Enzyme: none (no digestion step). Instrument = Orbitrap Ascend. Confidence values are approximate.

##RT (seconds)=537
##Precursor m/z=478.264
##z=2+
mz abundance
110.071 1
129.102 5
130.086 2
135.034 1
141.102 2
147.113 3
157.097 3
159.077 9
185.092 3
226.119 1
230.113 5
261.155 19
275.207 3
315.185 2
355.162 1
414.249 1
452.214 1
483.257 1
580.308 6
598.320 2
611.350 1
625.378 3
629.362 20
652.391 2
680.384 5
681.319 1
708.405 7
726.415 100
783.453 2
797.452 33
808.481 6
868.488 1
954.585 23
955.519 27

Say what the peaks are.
{"147.113": "y1 +K", "275.207": "y2 +K", "629.362": "y5 +PQE", "315.185": "y5^2+", "726.415": "y6 +P", "797.452": "y7 +A", "868.488": "y8 +A", "159.077": "b2 +SA", "230.113": "b3 +A", "681.319": "b7", "129.102": "y1-18", "130.086": "y1-17", "611.350": "y5-18", "708.405": "y6-18", "955.519": "precursor", "226.119": "internal PQ", "355.162": "internal PQE", "452.214": "internal PPQE", "483.257": "internal PQEK", "580.308": "internal PPQEK"}

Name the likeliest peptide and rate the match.
SAAPPQEKK
Estimated probability: 99%

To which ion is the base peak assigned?
The peak at m/z 726.415 is y6: the last 6 residues (PPQEKK), charge 1+.

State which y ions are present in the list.
y1, y2, y5, y6, y7 and y8.

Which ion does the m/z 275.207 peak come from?
m/z 275.207 is identified as y2, representing the last 2 residues (KK), charge 1+.

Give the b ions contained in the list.
b2, b3 and b7.